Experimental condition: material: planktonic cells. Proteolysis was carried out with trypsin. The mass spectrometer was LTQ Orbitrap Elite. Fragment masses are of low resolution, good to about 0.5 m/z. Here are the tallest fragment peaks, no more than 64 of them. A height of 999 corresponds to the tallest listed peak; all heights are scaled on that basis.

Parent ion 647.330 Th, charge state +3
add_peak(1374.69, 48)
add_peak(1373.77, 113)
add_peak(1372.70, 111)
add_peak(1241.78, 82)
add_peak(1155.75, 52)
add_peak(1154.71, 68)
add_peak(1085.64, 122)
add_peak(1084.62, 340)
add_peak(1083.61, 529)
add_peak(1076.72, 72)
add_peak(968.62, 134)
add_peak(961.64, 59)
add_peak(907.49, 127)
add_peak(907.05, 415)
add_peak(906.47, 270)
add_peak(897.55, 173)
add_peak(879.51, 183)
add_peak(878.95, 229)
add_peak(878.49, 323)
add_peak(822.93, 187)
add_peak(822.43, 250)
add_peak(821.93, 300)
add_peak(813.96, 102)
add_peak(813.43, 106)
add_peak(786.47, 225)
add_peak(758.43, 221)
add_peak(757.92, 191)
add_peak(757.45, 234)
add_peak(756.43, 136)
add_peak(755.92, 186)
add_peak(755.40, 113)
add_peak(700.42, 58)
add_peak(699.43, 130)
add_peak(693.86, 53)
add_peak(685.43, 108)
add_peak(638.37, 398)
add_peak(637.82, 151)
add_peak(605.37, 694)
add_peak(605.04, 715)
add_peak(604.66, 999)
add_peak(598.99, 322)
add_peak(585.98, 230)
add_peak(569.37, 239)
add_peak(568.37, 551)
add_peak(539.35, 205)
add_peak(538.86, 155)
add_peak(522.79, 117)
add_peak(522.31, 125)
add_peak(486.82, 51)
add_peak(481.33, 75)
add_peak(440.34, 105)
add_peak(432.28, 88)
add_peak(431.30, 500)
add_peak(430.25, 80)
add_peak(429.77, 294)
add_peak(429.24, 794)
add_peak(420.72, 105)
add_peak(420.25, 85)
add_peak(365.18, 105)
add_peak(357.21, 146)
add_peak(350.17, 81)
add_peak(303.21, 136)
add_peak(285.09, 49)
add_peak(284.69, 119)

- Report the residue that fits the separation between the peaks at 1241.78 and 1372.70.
  The residue mass of methionine (M) is 131.04, which matches the gap of 130.92.

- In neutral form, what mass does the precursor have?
  Computed: 1938.968 Da. Method: (m/z − 1.00728) × 3.

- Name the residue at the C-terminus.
  The residue is lysine (K).

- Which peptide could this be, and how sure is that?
  ALIEARNEADASMHGARK, very strong, 99%

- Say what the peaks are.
  y8^2 (429.24), y5 (568.37), b10 (1083.61), y4 (431.30), b10 M+1 (1084.62), y16^2 (878.49), b17^3 (598.99), y15^2 (821.93), y5 M+1 (569.37), y14^2 (757.45), y7 (786.47), b8 or b17^2 (897.55), y3-NH3 (357.21), y2 (303.21), b9 (968.62), y6 (699.43), y10^2 (522.31), y5^2 (284.69), b13 M+1 (1373.77), b14^2 (755.40), b13 (1372.70), y4 M+1 (432.28), b12 (1241.78), y6^2 (350.17), b5-NH3 (481.33), b11 (1154.71), y6 M+1 (700.42), b11 M+1 (1155.75), y9^2 (486.82)

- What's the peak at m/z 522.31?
  That peak, m/z 522.31, is y10^2: the last 10 residues (ADASMHGARK), charge 2+.

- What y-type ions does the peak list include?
  y2, y4, y5, y6, y7, y8, y9, y10, y14, y15 and y16.

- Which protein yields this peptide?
  Chaperone protein DnaK (dnaK, A0A1E7YMD0), residues 531 to 548.

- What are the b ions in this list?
  b9, b10, b11, b12, b13, b14 and b17.